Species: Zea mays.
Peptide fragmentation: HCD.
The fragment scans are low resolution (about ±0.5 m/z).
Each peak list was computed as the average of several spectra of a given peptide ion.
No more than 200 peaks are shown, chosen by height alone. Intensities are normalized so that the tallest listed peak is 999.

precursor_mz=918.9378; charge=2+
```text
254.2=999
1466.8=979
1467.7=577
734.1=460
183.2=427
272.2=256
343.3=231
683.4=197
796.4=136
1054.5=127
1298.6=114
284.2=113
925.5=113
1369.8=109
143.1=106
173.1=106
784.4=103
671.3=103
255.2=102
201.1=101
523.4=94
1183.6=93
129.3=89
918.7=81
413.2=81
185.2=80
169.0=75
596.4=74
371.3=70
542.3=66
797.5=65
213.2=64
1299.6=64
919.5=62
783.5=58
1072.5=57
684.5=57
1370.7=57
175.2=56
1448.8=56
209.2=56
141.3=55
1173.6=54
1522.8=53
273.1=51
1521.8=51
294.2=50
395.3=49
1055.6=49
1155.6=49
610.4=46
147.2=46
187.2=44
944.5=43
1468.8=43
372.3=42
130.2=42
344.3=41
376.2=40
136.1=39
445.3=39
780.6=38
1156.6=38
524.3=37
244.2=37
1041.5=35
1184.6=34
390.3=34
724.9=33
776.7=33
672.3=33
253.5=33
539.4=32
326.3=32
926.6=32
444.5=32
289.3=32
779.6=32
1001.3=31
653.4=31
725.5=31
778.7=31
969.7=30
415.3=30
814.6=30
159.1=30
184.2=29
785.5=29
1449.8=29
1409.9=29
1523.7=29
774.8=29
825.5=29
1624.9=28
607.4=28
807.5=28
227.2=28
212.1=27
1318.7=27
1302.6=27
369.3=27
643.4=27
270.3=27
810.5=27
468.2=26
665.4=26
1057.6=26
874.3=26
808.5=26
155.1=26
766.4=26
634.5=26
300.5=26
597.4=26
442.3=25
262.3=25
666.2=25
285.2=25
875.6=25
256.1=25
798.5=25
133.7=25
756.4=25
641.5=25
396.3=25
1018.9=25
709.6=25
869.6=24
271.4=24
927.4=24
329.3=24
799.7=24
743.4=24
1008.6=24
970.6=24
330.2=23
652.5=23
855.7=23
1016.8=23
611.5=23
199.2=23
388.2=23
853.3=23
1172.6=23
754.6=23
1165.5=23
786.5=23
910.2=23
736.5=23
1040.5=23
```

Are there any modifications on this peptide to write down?
Yes, list carbamidomethylation on C12.

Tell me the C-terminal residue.
That is lysine (K).

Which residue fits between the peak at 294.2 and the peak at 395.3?
The observed gap, 101.1, agrees with the residue mass of threonine (T), 101.0.

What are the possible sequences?
  VTAVPADEEEIC[+57.0215]GATFK (very strong)

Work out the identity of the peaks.
* 129.3 = y1-H2O+
* 147.2 = y1+
* 173.1 = a2+
* 183.2 = b2-H2O+
* 201.1 = b2+
* 244.2 = a3+
* 254.2 = b3-H2O+
* 272.2 = b3+
* 294.2 = y2+
* 343.3 = a4+
* 371.3 = b4+
* 395.3 = y3+
* 523.4 = y5+
* 524.3 = y5+ isotope
* 539.4 = b6+
* 665.4 = y6-H2O+
* 683.4 = y6+
* 684.5 = y6+ isotope
* 734.1 = y13++
* 783.5 = b8+
* 796.4 = y7+
* 797.5 = y7+ isotope
* 925.5 = y8+
* 926.6 = y8+ isotope
* 1041.5 = b10+
* 1054.5 = y9+
* 1055.6 = y9+ isotope
* 1183.6 = y10+
* 1184.6 = y10+ isotope
* 1298.6 = y11+
* 1299.6 = y11+ isotope
* 1369.8 = y12+
* 1370.7 = y12+ isotope
* 1448.8 = y13-H2O+
* 1466.8 = y13+
* 1467.7 = y13+ isotope

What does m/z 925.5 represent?
What appears at m/z 925.5 is y8+, namely the last 8 residues (EICGATFK), charge 1+.

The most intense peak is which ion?
That peak, m/z 254.2, is b3-H2O+: the first 3 residues (VTA), charge 1+ after loss of water.

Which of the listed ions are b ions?
b2, b3, b4, b6, b8 and b10.

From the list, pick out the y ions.
y1, y2, y3, y5, y6, y7, y8, y9, y10, y11, y12 and y13.